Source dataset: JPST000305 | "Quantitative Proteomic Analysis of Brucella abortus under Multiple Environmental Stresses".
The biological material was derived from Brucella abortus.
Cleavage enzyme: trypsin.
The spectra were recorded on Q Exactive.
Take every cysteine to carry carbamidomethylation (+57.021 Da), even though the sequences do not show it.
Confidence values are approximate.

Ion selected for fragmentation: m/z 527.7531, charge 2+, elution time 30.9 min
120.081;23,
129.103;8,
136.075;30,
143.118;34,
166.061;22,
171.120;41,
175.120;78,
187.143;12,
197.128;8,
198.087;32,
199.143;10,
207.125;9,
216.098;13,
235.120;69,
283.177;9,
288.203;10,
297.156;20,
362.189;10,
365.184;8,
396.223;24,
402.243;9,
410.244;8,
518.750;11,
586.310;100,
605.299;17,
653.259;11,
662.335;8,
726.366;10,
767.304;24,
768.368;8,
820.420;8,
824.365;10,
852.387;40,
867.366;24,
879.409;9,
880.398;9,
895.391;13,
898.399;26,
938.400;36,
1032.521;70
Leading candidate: VAAEMENLR plus a sodium ion in place of a proton (+21.982 Da), site not determined
Estimated probability: 90%
Runners-up: none close
From protein: Protein GrpE (grpE, Q57FK5)
Precursor neutral mass: 1053.492 Da
Ion assignments: 143.118 = a2, 175.120 = y1, 288.203 = y2, 402.243 = y3, 518.750 = precursor-H2O++, 653.259 = b6, 662.335 = y5, 767.304 = b7, 852.387 = a8, 867.366 = y7-NH3, 880.398 = b8, 938.400 = y8-NH3